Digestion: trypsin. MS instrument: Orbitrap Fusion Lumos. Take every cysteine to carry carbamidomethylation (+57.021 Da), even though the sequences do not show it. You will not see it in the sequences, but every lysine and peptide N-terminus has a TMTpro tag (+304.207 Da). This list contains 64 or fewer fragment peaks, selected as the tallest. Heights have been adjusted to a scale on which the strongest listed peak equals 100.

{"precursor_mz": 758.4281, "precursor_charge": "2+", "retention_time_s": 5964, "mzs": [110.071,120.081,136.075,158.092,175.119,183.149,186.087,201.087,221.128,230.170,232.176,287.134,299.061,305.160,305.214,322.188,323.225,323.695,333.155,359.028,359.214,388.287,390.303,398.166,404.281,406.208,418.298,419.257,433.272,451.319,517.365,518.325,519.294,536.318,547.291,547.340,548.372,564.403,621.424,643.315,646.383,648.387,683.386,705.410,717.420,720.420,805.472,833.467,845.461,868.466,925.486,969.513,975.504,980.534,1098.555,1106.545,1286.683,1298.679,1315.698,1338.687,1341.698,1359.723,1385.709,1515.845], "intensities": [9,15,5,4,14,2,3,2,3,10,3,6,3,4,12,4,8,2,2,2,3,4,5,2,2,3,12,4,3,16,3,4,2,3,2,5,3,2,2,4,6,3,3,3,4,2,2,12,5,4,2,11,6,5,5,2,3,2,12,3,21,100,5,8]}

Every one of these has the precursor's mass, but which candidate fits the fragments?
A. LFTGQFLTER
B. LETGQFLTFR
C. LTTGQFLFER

LETGQFLTFR, labeled B.

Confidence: 99%
Labelled peaks:
ion	m/z
imm. F	120.081
y1-NH3	158.092
y1	175.119
internal TGQ	287.134
y2-NH3	305.160
intact tag	305.214
y2	322.188
internal GQF	333.155
a1	390.303
y3-NH3	406.208
b1	418.298
y4-NH3	519.294
y4	536.318
b2	547.340
b3	648.387
y5	683.386
b4	705.410
a5	805.472
b5	833.467
y7	868.466
y8	969.513
b6	980.534
y9	1098.555
p	1515.845
Probably mixed in: NVQAEEMVEFSSGLK, 3+, precursor 759.41. Ions: y1 451.319, b2 518.325, y2 564.403, y3 621.424, b3 646.383, b4 717.420, b6 975.504, b7 1106.545